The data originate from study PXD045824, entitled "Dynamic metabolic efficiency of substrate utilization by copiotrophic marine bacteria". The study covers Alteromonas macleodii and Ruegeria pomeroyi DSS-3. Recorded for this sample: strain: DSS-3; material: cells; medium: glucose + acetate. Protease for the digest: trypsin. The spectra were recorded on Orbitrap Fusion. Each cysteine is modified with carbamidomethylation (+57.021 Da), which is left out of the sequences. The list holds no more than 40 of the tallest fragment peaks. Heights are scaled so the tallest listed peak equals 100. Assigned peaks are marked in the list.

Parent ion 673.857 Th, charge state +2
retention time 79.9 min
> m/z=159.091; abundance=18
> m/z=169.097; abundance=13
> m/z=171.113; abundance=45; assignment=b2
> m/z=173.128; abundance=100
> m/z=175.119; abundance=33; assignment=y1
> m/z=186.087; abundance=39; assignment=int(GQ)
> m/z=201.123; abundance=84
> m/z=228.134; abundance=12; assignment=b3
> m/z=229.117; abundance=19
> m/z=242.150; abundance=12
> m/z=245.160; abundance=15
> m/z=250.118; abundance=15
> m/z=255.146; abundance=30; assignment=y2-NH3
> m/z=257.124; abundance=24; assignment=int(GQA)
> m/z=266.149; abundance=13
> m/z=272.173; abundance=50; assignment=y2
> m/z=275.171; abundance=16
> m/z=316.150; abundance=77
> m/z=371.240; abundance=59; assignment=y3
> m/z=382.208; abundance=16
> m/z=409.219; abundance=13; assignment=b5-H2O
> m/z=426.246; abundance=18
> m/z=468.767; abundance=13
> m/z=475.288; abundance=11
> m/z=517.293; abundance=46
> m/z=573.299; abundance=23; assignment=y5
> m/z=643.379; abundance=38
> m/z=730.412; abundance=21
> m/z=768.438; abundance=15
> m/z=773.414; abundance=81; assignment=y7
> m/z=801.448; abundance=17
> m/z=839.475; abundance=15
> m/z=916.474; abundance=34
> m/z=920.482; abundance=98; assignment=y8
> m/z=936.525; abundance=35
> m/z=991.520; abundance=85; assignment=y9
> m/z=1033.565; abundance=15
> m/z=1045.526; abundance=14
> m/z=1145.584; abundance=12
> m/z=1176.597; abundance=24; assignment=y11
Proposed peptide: GIGQAFVTSDVPR
Match probability: 0.99
Modified residues: none
Molecular formula: C59H95N17O19
Calculated mass: 1345.6990 Da
Intensity explained: 47%
Bond coverage: 9 of 12
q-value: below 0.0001
Source protein: 3-dehydroquinate synthase (aroB, Q5LSX9)
Residues: 344-356
Taxon: Ruegeria pomeroyi
Precursor neutral mass: 1345.699 Da
Another precursor seems to contribute: SLDIDASPASLAGK (2+), giving b2 201.123, y3 275.171, b3 316.150, y5 475.288, y7 643.379, y8 730.412, y9 801.448, y10 916.474